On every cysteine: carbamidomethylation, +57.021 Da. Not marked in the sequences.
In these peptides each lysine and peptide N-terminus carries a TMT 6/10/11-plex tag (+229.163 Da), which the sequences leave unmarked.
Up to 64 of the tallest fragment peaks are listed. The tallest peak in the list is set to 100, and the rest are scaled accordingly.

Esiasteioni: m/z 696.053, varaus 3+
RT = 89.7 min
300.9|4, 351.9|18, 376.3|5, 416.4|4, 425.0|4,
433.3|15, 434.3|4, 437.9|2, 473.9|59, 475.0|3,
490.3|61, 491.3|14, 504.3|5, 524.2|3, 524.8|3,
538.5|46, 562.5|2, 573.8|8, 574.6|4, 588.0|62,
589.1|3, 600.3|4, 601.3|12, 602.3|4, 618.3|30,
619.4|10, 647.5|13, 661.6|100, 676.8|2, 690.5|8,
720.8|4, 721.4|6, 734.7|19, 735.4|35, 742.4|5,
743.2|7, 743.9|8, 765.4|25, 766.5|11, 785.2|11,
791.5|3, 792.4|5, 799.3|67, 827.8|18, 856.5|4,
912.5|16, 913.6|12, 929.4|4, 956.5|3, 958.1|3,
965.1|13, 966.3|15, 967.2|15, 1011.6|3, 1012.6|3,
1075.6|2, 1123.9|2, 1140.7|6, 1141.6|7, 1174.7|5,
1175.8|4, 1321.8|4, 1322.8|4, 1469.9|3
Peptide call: KDEDEVFFQGGK - confident, 99%
Elemental formula: C86[13C]12H151N18[15N]3O28 | Theoretical neutral mass: 2085.1351 Da | Matched intensity: 75% | Backbone bonds with an ion: 9 of 11 | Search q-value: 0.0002 | Protein: Cytosolic iron-sulfur protein assembly protein CIAO1 homolog (PAPYR_1294, A0ABQ8USK4) | Location: 766-777 | Measured neutral mass: 2085.137 Da | Residues the ladder does not order: K1-D2, E3-D4
Peak annotations:
y1: 376.3
y2: 433.3
y3: 490.3
y4: 618.3
y5: 765.4
y6: 912.5
y7: 1011.6
y8: 1140.7
b2^2+: 351.9
b4^2+: 473.9
b5: 1075.6
b5^2+: 538.5
b6: 1174.7
b6^2+: 588.0
b7: 1321.8
b7^2+: 661.6
b8^2+: 735.4
b9^2+: 799.3
b10^2+: 827.8
y4-H2O: 600.3
y4-NH3: 601.3
b4-NH3: 929.4
y2 isotope: 434.3
y3 isotope: 491.3
y4-NH3 isotope: 602.3
y4 isotope: 619.4
y5 isotope: 766.5
b6 isotope: 1175.8

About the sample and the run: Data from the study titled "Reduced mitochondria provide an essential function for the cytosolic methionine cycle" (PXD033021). The sample comes from Paratrimastix pyriformis. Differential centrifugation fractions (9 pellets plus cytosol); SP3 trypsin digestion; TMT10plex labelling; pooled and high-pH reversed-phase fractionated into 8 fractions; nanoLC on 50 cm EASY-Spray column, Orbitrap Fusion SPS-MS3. The sample: material: cells; tmt channels: differential centrifugation subcellular fractions (LOPIT). Digestion was done with trypsin. Measured on Orbitrap Fusion (CID). Low-resolution MS/MS; allow 0.5 m/z on fragment masses.